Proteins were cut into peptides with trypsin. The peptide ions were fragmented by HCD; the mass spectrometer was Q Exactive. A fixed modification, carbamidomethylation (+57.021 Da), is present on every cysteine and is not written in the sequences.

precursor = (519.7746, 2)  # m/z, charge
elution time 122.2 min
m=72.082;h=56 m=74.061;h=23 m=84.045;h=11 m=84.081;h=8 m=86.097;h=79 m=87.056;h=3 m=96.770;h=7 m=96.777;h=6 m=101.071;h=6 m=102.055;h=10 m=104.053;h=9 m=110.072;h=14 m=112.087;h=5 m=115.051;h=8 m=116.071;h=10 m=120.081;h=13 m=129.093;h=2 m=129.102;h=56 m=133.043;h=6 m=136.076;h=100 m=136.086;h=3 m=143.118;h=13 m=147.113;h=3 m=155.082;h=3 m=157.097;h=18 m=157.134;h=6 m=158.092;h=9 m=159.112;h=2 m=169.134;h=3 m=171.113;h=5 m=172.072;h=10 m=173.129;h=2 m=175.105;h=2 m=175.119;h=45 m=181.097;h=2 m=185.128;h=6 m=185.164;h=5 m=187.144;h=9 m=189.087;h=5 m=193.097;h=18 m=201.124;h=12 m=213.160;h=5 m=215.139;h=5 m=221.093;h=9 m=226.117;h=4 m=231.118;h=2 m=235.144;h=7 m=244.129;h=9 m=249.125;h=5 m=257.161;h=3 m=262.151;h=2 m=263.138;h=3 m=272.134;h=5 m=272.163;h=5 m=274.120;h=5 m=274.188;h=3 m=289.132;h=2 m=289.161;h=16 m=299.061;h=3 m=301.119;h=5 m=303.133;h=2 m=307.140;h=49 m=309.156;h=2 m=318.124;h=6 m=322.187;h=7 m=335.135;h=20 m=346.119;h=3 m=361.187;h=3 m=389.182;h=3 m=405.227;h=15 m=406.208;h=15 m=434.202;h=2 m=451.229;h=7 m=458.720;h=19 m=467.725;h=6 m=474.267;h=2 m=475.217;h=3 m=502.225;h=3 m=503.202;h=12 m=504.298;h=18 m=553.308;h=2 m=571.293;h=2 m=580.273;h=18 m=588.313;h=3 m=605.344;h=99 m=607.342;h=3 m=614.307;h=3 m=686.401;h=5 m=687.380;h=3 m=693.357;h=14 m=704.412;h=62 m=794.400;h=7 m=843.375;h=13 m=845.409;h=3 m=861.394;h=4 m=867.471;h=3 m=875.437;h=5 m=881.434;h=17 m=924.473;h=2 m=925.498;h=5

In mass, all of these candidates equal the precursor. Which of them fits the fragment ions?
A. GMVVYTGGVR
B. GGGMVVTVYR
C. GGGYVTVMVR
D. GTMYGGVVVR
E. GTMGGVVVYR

C

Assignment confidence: confident, 99%
Fragment annotation: 175.119: y1, 274.188: y2, 405.227: y3, 504.298: y4, 605.344: y5, 704.412: y6, 867.471: y7, 115.051: b2, 172.072: b3, 335.135: b4, 434.202: b5, 158.092: y1-NH3, 257.161: y2-NH3, 588.313: y5-NH3, 686.401: y6-H2O, 687.380: y6-NH3, 87.056: a2, 307.140: a4, 406.208: a5, 173.129: int(VT-CO), 193.097: int(GY-CO), 201.124: int(VT), 221.093: int(GY), 231.118: int(VM), 235.144: int(YV-CO), 263.138: int(YV), 72.082: imm V, 74.061: imm T, 104.053: imm M, 112.087: imm R-NH3, 136.076: imm Y